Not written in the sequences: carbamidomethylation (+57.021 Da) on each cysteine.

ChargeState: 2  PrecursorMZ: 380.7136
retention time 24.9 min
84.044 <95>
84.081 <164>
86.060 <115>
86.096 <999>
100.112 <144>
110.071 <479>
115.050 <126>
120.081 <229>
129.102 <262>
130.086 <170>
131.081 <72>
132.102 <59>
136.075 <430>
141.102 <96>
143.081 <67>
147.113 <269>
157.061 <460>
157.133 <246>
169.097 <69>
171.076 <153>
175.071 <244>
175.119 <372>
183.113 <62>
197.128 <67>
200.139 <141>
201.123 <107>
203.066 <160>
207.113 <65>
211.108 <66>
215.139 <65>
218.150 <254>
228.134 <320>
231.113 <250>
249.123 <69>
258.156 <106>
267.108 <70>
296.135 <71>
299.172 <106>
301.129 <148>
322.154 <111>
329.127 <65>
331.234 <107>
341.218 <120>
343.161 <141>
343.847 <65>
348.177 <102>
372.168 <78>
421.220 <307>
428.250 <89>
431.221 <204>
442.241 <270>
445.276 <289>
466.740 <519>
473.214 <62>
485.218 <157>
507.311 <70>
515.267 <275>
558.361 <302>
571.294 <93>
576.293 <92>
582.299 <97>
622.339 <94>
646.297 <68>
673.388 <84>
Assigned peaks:
84.081,K-NH3 immonium
86.096,L/I immonium
129.102,y1-H2O
130.086,y1-NH3
147.113,y1
175.071,a2
200.139,y2-H2O
201.123,y2-NH3
203.066,b2
218.150,y2
299.172,NLA internal
331.234,y3
341.218,INL internal
343.161,DIN internal
428.250,y4-NH3
445.276,y4
558.361,y5
673.388,y6
First choice: SDINLAK
Confidence in the match: firm, 99%
PTMs: none
Elemental formula: C32H57N9O12
Theoretical neutral mass: 759.4127 Da
Explained intensity: 35%
Cleavages seen: 6 of 6
Protein: All-trans-retinol dehydrogenase [NAD(+)] ADH4 (ADH4, P08319)
Location: 159-165
Species: Homo sapiens
Peptide ends: one end was not made by the enzyme
Stretches of unproven order: none

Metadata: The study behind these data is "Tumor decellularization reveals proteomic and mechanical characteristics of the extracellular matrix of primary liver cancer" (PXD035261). Species: Homo sapiens. Peptides were produced with trypsin as the protease. Measured on Orbitrap Fusion Lumos (HCD).